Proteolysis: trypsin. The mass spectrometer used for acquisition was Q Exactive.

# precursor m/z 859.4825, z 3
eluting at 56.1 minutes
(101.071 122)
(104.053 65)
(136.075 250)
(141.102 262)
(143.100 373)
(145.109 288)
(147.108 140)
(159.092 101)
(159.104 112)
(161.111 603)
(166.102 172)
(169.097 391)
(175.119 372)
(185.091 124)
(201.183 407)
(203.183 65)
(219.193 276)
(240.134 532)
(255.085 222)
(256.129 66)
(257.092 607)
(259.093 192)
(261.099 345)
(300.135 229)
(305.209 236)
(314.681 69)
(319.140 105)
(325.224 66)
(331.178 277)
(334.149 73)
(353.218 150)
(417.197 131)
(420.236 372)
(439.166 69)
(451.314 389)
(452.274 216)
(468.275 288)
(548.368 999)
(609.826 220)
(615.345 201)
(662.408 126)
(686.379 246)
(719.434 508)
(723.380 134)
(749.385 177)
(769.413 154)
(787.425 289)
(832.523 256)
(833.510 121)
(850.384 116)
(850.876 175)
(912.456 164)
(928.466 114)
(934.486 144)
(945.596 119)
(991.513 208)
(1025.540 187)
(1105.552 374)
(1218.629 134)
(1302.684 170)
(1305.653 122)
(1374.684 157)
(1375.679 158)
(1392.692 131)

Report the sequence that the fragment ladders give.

At charge 3+, a precursor m/z of 859.4825 gives a neutral mass of 2575.426 Da.

Beginning at water plus a proton (19.018), read the y ions from the C-terminus:
y1 451.314: +432.296 = K(+304.21)
y2 548.368: +97.054 = P
y3 662.408: +114.040 = N
y4 719.434: +57.026 = G
y5 832.523: +113.089 = L/I
y6 945.596: +113.073 = L/I
End of the y ladder to MH+: 1630.84 = a gap, not read here

b series, reading in from the N-terminus, initial value a proton (1.007):
b1 468.275: +467.268 = Y with the terminal +304.21
b2 615.345: +147.070 = F
b3 686.379: +71.034 = A
b4 787.425: +101.046 = T
b5 934.486: +147.061 = F
b6 991.513: +57.027 = G
b7 1105.552: +114.039 = N
b8 1218.629: +113.077 = L/I
b9 1305.653: +87.024 = S
b10 1392.692: +87.039 = S

Given the precursor mass, the b ion at 1392.692 and the y ion at 945.596 break bonds that are 239.15 apart: a gap, not read here

Combined: (itraq8)-YFATFGNLSS[239.15 Da]LLGNPK(itraq8). These steps give only the mass of each gap. L is written for L/I.

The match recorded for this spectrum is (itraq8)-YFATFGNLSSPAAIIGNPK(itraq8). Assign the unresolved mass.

239.15: PAA, 239.127 by calculation
Its calculated mass is 2575.426 Da, and the precursor gives 2575.426.

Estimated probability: 99%
Fragment matches: Imm-Y at 136.075, PAA internal at 240.134, SPA internal at 256.129, intact tag at 305.209, FGN internal at 319.140, PAAI internal at 353.218, y(1) at 451.314, b(1) at 468.275, y(2) at 548.368, b(2) at 615.345, y(3) at 662.408, b(3) at 686.379, y(4) at 719.434, b(4)-H2O at 769.413, b(4) at 787.425, y(5) at 832.523, b(5) at 934.486, y(6) at 945.596, b(6) at 991.513, b(7) at 1105.552, b(8) at 1218.629, b(9) at 1305.653, b(10)-H2O at 1374.684, b(10)-NH3 at 1375.679, b(10) at 1392.692